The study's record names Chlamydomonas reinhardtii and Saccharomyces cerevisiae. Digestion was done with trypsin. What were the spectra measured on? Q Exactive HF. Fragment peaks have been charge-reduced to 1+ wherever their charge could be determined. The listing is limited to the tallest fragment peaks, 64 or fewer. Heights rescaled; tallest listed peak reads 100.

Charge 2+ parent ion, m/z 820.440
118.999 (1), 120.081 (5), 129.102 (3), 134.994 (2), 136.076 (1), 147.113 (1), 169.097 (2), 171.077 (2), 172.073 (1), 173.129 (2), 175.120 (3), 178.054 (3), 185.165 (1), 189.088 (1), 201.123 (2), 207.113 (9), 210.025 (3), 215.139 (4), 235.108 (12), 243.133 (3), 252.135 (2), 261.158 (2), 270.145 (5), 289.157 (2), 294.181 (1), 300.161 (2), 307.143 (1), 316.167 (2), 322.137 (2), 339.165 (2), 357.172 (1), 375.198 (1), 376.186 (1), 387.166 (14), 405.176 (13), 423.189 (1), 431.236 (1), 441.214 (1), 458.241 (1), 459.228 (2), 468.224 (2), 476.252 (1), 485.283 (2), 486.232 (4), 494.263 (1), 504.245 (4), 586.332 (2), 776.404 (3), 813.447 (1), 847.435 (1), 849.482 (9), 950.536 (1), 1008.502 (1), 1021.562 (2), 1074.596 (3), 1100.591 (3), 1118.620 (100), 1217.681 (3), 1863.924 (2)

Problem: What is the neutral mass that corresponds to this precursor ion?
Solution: 1638.865 Da; that is (m/z − 1.00728) times 2.

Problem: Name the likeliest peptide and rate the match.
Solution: SFSTVPATPLTYSLR (near certain)

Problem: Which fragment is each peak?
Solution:
y1: 175.12
y7: 849.48
y8: 950.54
y9: 1021.56
y10: 1118.62
y11: 1217.68
b2: 235.11
b3: 322.14
b4: 423.19
y10-18: 1100.59
b4-18: 405.18
b5-18: 504.25
a2: 207.11
int(PA): 169.10
int(ST-18): 171.08
int(TV-28): 173.13
int(ST): 189.09
int(TV): 201.12
int(LT): 215.14
int(PAT-18): 252.14
int(PAT): 270.15
Imm-F: 120.08
Imm-Y: 136.08

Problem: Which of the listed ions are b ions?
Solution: b2, b3 and b4.

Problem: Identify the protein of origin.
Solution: Ubiquitin carboxyl-terminal hydrolase 1 (UBP1, P25037, Saccharomyces cerevisiae), residues 670 to 684.

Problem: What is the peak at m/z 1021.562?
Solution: m/z 1021.562 corresponds to y9, i.e. the last 9 residues (ATPLTYSLR), charge 1+.

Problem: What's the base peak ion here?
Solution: The peak at m/z 1118.620 is assigned to y10, which represents the last 10 residues (PATPLTYSLR), charge 1+.